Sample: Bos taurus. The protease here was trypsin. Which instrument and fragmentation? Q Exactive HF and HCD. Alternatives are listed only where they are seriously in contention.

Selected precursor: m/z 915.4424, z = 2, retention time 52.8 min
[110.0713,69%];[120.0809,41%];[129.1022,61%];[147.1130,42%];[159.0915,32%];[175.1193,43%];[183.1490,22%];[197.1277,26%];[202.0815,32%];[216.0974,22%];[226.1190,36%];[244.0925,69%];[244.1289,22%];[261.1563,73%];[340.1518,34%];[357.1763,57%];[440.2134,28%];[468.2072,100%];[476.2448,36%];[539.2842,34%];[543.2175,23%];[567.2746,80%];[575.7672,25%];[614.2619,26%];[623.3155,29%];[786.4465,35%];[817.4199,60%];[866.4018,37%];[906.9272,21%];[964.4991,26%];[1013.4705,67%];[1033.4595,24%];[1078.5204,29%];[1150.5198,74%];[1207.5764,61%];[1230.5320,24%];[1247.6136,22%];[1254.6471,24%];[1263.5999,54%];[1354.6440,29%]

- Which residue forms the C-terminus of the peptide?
  Lysine, K.

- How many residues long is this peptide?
  The peptide is 15 residues long.

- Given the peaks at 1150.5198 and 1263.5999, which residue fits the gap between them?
  It works out to 113.0801, which fits leucine or isoleucine (L/I) (residue mass 113.0841).

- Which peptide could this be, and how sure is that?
  [-17.0265]-QIDQVLHFNEFSQNK
Confidence in the match: 99%

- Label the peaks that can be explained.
  b4 at 468.2072 | b5 at 567.2746 | y9 at 1150.5198 | y2 at 261.1563 | DQ internal at 244.0925 | Imm-H at 110.0713 | y8 at 1013.4705 | y1-H2O at 129.1022 | b10 at 1207.5764 | b7 at 817.4199 | IDQ internal at 357.1763 | y10 at 1263.5999 | y1 at 147.1130 | Imm-F at 120.0809 | y7 at 866.4018 | y4 at 476.2448 | a5 at 539.2842 | b3 at 340.1518 | y5 at 623.3155 | b11 at 1354.6440 | a4 at 440.2134 | b8 at 964.4991 | a2 at 197.1277 | y9^2 at 575.7672 | SQ internal at 216.0974 | y2-NH3 at 244.1289 | precursor-NH3^2 at 906.9272

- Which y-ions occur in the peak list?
  y1, y2, y4, y5, y7, y8, y9 and y10.

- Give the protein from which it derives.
  Serpin family B member 12 (SERPINB12, E1BDF5), residues 53 to 67.